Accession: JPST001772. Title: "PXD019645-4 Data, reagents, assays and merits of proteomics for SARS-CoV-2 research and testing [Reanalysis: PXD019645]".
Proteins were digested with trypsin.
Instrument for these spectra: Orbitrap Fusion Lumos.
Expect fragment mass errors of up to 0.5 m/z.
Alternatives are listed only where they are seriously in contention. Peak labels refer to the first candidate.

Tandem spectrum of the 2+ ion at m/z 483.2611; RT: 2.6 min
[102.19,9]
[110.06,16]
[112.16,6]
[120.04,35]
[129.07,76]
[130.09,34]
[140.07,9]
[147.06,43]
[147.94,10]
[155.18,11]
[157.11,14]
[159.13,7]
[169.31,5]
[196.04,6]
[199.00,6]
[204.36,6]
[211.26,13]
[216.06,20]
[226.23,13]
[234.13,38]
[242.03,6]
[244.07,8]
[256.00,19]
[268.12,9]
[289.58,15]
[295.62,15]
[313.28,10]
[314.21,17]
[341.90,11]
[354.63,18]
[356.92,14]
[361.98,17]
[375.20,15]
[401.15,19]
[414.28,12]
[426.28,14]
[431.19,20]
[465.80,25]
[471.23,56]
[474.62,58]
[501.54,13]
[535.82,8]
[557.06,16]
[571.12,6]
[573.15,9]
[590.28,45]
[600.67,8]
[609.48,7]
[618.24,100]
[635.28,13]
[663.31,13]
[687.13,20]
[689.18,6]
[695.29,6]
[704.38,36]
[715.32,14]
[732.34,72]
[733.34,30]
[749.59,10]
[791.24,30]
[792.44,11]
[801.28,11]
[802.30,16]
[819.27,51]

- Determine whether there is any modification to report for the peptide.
  No, none.

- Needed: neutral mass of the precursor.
  Take the m/z, subtract 1.00728, multiply what remains by 2, and you get 964.508 Da.

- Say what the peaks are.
  147.06 = y1 +K, 234.13 = y2 +S, 256.00 = b2 +RV, 414.28 = b4 +TG, 471.23 = b5 +G, 618.24 = b6 +F, 732.34 = b7 +N, 819.27 = b8 +S, 216.06 = y2-H2O, 715.32 = b7-NH3, 801.28 = b8-H2O, 802.30 = b8-NH3, 129.07 = a1, 474.62 = prec-H2O++, 120.04 = imm F, 733.34 = b7 M+1

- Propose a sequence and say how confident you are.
  RVTGGFNSK (99%)

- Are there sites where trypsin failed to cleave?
  Count: 1. Location: after R1.

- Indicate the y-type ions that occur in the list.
  y1 and y2.

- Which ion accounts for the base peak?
  m/z 618.24 = b6; the first 6 residues (RVTGGF), charge 1+.